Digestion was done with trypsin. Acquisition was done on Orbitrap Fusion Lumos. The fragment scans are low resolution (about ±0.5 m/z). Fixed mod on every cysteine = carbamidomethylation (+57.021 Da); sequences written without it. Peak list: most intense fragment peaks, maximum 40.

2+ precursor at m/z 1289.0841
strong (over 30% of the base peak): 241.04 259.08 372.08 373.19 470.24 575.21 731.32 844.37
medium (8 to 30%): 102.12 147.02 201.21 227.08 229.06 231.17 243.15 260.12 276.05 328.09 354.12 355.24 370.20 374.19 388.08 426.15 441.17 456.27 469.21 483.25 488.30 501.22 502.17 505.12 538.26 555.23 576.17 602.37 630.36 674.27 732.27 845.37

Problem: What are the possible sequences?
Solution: EEIEEEANGDIFDIEIGVSDPEK, probability 0.99

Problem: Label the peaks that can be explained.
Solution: 102.12 is a1; 147.02 is y1; 231.17 is a2; 241.04 is b2-H2O; 259.08 is b2; 276.05 is y2; 354.12 is b3-H2O; 372.08 is b3; 373.19 is y3; 374.19 is y3 M+1; 483.25 is b4-H2O; 488.30 is y4; 501.22 is b4; 575.21 is y5; 576.17 is y5 M+1; 630.36 is b5; 674.27 is y6; 731.32 is y7; 732.27 is y7 M+1; 844.37 is y8

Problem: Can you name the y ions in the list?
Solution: y1, y2, y3, y4, y5, y6, y7 and y8.